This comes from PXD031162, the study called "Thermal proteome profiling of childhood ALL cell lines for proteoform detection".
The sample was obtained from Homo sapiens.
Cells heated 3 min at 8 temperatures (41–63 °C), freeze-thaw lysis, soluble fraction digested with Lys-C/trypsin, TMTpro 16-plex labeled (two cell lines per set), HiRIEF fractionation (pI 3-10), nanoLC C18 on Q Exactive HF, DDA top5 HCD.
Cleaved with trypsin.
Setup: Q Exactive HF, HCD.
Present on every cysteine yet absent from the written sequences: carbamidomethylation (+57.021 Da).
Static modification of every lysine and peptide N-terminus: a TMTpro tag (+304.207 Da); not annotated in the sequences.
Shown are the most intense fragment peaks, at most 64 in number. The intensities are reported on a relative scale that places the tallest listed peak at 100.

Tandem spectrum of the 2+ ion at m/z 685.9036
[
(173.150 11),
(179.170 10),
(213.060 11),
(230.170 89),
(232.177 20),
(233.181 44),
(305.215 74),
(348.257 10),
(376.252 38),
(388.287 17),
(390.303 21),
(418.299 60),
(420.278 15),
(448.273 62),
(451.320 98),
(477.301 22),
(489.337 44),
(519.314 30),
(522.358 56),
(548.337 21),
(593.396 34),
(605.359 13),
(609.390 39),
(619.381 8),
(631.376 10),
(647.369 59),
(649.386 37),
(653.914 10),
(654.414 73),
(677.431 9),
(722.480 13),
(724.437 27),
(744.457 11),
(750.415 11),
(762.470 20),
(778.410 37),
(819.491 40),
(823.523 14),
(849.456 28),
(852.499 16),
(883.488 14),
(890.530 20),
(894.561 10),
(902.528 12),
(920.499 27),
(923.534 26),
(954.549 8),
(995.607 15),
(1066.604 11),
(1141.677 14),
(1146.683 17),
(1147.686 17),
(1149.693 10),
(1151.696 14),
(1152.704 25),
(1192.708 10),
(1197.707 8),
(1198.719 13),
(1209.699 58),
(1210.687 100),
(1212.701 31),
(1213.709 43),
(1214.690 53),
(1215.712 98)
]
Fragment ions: 451.320 (y1 +K); 522.358 (y2 +A); 593.396 (y3 +A); 724.437 (y4 +M); 852.499 (y5 +Q); 923.534 (y6 +A); 448.273 (b1 +E[Methyl]); 519.314 (b2 +A); 647.369 (b3 +Q); 778.410 (b4 +M); 849.456 (b5 +A); 420.278 (a1); 619.381 (a3); 750.415 (a4); 305.215 (cleaved tag)
Candidate peptides:
#1 E[Methyl]AQMAAK	good
Modifications: methylation on E1; Chemical formula: C47[13C]14H105N11[15N]4O17S; Calculated monoisotopic mass: 1369.7885 Da; Bond coverage: 6 of 6; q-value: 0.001; Protein: Stathmin (STMN1, P16949)